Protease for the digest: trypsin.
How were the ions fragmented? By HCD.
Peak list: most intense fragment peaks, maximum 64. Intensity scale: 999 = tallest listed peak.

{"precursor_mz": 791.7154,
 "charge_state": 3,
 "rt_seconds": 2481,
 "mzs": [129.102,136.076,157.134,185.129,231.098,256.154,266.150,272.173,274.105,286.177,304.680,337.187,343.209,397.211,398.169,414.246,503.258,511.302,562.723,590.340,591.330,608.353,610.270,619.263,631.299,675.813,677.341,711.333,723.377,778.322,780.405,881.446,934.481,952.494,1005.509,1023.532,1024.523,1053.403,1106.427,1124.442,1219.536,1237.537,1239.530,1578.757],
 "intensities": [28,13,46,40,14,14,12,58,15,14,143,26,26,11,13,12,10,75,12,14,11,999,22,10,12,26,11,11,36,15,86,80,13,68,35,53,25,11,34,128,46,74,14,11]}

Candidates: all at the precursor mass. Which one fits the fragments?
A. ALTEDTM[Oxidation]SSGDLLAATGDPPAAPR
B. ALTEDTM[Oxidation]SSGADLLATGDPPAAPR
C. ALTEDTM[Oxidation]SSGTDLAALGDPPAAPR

Answer: A

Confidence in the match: 99%
Annotation: y2 272.173; y3 343.209; y4 414.246; y5 511.302; y5(2+) 256.154; y6 608.353; y6(2+) 304.680; y7 723.377; y8 780.405; y9 881.446; y10 952.494; y11 1023.532; b2 185.129; b3 286.177; b6 631.299; b7 778.322; b11 1124.442; b12 1237.537; y6-NH3 591.330; y10-H2O 934.481; y11-H2O 1005.509; y11-H2O(2+) 503.258; y17-NH3 1578.757; b4-H2O 397.211; b11-H2O 1106.427; b12-H2O 1219.536; a2 157.134; internal TE 231.098; internal PPA 266.150; internal TGD 274.105; internal PPAA 337.187